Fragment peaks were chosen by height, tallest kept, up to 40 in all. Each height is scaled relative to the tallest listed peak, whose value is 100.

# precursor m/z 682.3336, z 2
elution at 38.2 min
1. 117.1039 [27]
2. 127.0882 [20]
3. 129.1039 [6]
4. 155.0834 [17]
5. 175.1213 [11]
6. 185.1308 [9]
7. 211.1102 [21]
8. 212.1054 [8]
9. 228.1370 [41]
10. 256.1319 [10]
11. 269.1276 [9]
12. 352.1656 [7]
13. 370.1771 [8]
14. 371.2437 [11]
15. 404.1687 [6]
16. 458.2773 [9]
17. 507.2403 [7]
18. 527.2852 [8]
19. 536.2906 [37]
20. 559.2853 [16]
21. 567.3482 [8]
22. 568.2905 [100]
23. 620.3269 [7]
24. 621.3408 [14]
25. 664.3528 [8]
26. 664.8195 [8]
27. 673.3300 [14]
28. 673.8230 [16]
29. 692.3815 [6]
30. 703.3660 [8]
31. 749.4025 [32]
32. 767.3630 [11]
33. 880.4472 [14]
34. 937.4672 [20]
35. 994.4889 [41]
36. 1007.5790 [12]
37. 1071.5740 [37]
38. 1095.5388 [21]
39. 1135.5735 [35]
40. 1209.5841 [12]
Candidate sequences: {"GPNTGGMGAYSPVR": "99%"}
Mods: none | Elemental formula: C57H90N18O19S | Intensity explained: 40% | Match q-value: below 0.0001 | Residues whose order the peaks leave open: G1-P2, P12-V13
Marked peaks: a2 (127.0882), b2 (155.0834), y1 (175.1213), b3 (269.1276), b4-H2O (352.1656), b4 (370.1771), y3 (371.2437), y4 (458.2773), y5 (621.3408), precursor-H2O^2 (673.3300), precursor-NH3^2 (673.8230), y6 (692.3815), y7 (749.4025), y8 (880.4472), y9 (937.4672), y10 (994.4889), y11 (1095.5388), y12 (1209.5841)
Likely also present: VQPGTIM(ox)LNM(ox)AR (2+), giving b2 (228.1370), y4 (507.2403), y5 (620.3269), y6 (767.3630), y10 (1135.5735)

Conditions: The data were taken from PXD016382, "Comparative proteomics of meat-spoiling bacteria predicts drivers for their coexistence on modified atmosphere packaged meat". Recorded for this sample: material: bacterial cells; medium: meat simulation medium; time: exponential growth phase. Proteins were cut into peptides with trypsin. The mass spectrometer used was Q Exactive HF-X, with HCD as the fragmentation method.